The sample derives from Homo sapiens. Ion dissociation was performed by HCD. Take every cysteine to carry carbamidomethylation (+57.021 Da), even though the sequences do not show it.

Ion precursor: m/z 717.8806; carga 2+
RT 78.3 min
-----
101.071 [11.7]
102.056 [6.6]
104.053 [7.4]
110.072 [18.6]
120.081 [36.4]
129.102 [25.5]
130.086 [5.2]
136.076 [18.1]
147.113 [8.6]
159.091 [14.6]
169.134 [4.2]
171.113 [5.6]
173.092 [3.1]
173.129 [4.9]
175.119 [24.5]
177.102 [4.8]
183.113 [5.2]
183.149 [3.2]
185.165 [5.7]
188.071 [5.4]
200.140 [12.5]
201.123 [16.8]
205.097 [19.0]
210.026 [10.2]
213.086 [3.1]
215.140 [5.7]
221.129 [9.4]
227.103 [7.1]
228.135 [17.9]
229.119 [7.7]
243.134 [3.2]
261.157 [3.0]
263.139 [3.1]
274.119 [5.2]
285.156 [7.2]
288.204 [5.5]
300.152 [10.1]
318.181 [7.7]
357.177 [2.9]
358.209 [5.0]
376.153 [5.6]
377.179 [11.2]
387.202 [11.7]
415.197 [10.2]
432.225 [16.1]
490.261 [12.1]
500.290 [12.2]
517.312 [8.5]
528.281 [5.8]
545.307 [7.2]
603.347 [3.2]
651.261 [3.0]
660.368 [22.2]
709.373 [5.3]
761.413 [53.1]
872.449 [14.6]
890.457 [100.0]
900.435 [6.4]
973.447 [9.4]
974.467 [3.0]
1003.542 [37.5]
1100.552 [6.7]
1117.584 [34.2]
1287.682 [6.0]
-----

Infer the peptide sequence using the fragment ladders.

Taking the precursor at m/z 717.8806 with its charge of 2+, we get a neutral mass of 1433.747 Da.

The y ions, taken from the C-terminus, build up from water plus a proton (19.018):
y1 175.119: +156.101 = R
y3 377.179: +202.060 = a gap that may be A + M, or D + S (this step gives no order)
y4 490.261: +113.082 = L/I
y5 603.347: +113.086 = L/I
y6 660.368: +57.021 = G
y7 761.413: +101.045 = T
y8 890.457: +129.044 = E
y9 1003.542: +113.085 = L/I
y10 1117.584: +114.042 = N
y12 1287.682: +170.098 = a gap that may be A + V, or G + L/I (this step gives no order)
Spacing between the final y ion and MH+: 147.07 = F

For the b series, read from the N-terminus and start from a proton (1.007):
b2 205.097: +204.090 = a gap that may be F + G (this step gives no order)
b3 318.181: +113.084 = L/I
b4 432.225: +114.044 = N
b5 545.307: +113.082 = L/I

Between the cleavages of b 205.097 and y 1287.682, by the precursor mass: 57.02 = G

So far the sequence reads FGLNLETGLL[gap 202.060]R, with masses in place of the unread parts. Read L as L or I.

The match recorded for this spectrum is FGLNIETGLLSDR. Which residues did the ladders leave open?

Gap 202.060 -> SD (202.059)
Total: 1433.751 Da calculated, 1433.747 Da from the precursor.

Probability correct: 0.99
Peak identities: immonium E at 102.056; immonium F at 120.081; int(GL) at 171.113; int(LS-CO) at 173.129; y1 at 175.119; a2 at 177.102; int(LS-H2O) at 183.113; int(LN-CO) at 200.140; int(LS) at 201.123; b2 at 205.097; int(IE-CO) at 215.140; int(LN) at 228.135; int(IE) at 243.134; int(GLN) at 285.156; b3 at 318.181; int(NIE) at 357.177; y3 at 377.179; b4-NH3 at 415.197; b4 at 432.225; y4 at 490.261; a5 at 517.312; b5-NH3 at 528.281; b5 at 545.307; y5 at 603.347; y6 at 660.368; precursor-NH3++ at 709.373; y7 at 761.413; y8-H2O at 872.449; y8 at 890.457; y9 at 1003.542; y10-NH3 at 1100.552; y10 at 1117.584; y12 at 1287.682